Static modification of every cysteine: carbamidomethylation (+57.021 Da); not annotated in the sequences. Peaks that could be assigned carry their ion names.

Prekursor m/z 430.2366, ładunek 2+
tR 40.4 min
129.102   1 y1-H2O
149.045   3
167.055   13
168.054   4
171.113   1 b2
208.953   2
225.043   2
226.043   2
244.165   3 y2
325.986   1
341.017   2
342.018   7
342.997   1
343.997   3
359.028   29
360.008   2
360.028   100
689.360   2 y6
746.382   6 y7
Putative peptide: IGGWTTPK, probability 90%
Elemental formula: C40H62N10O11; Explained intensity: 7%; Backbone bonds with an ion: 3 of 7; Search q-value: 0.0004; Protein match: Aconitate hydratase, mitochondrial (A0A0F7SWH2); Protein's organism: Phaffia rhodozyma; Observed mass: 858.459 Da

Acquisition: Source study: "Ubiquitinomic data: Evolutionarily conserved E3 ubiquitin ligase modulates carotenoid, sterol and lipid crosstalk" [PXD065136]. organism=Phaffia rhodozyma. The sample: strain: CBS 6938; material: cells; time: 12 h culture; extract: K-ε-GG ubiquitin remnant peptide enrichment. The protease here was trypsin. MS2 spectra: HCD, acquired on Q Exactive HF-X.